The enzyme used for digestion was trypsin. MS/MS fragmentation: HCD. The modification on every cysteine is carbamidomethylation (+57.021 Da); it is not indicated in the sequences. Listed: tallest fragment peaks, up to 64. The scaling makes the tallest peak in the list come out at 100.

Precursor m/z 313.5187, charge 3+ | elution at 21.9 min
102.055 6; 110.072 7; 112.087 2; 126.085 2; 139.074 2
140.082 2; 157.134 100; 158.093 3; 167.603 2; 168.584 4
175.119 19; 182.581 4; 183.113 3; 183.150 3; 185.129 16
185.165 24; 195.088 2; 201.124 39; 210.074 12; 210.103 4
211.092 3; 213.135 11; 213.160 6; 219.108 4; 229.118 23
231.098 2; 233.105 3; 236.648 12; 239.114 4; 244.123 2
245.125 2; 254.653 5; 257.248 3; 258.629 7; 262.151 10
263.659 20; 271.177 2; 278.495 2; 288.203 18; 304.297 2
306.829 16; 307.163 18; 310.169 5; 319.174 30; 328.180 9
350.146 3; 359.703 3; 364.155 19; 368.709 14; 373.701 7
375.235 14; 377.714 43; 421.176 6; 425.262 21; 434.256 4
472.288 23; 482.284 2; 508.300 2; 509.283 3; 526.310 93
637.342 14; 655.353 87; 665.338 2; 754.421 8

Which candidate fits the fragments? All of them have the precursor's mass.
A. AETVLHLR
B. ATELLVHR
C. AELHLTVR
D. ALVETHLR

Result: D, ALVETHLR.

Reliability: 99%
Matched peaks:
mz,ion
102.055,Imm-E
110.072,Imm-H
112.087,Imm-R-NH3
157.134,a2+
158.093,y1-NH3+
175.119,y1+
185.129,b2+
185.165,internal LV-CO
201.124,internal VE-CO
213.135,y3++
213.160,internal LV
229.118,internal VE
231.098,internal ET
239.114,internal TH
254.653,y4-H2O++
263.659,y4++
271.177,y2-NH3+
288.203,y2+
319.174,y5-H2O++
328.180,y5++
368.709,y6-H2O++
377.714,y6++
425.262,y3+
434.256,y7++
508.300,y4-H2O+
509.283,y4-NH3+
526.310,y4+
637.342,y5-H2O+
655.353,y5+
754.421,y6+